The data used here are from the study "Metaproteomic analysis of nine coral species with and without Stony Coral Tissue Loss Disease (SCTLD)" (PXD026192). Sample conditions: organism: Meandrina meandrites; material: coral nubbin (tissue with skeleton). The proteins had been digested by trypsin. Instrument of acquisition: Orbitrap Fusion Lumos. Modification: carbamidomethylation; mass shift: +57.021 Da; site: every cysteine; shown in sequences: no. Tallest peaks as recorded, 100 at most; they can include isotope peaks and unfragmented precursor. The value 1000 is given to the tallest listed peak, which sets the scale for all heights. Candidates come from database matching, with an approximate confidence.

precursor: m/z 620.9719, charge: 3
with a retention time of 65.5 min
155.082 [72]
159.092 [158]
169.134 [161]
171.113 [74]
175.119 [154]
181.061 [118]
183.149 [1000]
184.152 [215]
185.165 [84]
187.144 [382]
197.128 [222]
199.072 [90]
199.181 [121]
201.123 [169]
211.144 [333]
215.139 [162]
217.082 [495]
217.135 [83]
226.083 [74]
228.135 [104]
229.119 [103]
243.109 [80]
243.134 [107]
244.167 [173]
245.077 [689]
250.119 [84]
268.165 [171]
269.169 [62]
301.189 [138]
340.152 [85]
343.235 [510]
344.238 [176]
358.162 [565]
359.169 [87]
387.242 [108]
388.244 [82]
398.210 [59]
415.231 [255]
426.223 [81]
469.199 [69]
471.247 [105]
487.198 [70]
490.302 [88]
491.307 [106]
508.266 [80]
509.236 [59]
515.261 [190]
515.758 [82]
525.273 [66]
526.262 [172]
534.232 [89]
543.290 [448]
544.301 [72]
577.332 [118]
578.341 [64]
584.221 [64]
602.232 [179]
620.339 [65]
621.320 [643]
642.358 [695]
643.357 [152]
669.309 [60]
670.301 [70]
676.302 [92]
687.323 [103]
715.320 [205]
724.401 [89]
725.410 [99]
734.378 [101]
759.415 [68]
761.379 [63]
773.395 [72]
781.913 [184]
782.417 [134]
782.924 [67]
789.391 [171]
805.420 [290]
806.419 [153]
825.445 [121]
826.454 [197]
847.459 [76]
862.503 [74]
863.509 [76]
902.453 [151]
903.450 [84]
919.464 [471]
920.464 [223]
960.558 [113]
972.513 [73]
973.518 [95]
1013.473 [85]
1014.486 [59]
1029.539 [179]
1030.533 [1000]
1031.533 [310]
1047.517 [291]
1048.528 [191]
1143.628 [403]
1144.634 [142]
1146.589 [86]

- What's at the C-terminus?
  K (lysine).

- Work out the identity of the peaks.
  y(6): 642.358
b(2): 245.077
b(3): 358.162
a(2): 217.082
y(8): 919.464
y(5): 543.290
y(9): 1047.517
y(7): 805.420
y(4): 415.231
y(8) 13C: 920.464
b(6): 715.320
y(9) 13C: 1048.528
b(5): 602.232
y(2): 244.167
y(5)-NH3: 526.262
y(7) 13C: 806.419
y(6) 13C: 643.357
y(3): 301.189
LEDL internal: 471.247
a(6): 687.323
b(3) 13C: 359.169
y(10): 1146.589
b(3)-H2O: 340.152
b(4)-H2O: 469.199
b(5)-H2O: 584.221

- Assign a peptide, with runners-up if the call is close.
  DELEDLVQNYVQNGPK, probability 99%